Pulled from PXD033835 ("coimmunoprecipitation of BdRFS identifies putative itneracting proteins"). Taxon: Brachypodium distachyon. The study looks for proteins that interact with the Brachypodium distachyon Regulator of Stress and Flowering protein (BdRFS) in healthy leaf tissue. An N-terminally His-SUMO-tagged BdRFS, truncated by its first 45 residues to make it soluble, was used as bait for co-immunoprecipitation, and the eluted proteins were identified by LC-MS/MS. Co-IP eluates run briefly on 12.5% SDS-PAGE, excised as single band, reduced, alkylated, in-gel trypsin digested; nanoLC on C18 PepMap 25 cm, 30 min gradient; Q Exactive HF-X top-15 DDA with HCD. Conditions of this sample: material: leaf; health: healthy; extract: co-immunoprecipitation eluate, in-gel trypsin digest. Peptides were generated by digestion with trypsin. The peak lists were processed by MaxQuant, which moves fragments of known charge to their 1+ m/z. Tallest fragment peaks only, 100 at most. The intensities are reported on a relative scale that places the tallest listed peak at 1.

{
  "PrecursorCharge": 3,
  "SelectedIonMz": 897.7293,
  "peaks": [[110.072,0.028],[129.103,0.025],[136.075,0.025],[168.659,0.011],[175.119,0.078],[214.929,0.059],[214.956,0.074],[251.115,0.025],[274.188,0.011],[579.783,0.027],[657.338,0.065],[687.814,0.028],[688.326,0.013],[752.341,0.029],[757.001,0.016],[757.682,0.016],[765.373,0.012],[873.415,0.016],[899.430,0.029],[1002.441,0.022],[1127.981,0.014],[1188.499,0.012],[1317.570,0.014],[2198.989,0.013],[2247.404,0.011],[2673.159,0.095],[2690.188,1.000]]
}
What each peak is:
- y1 +R, 175.119
- y2 +V, 274.188
- y5 +YGY, 657.338
- y7 +SE, 873.415
- y8 +E, 1002.441
- y9^2 +R, 579.783
- y11^2 +SE, 687.814
- y12^2 +E, 752.341
- b2 +(ac)-AH, 251.115
- b10, 1188.499
- b11 +E, 1317.570
- b19^2, 1127.981
- imm. H, 110.072
- imm. Y, 136.075
Candidate sequences:
1) (ac)-AHGDRMTTFEESERESEYGYVR (90%)
PTMs: acetylation on the N-terminus
Chemical formula: C113H167N33O42S
Intensity explained: 22%
Source protein: V-type proton ATPase catalytic subunit A (LOC100842214, I1GVU2)
Location: 2-23
Measured neutral mass: 2690.166 Da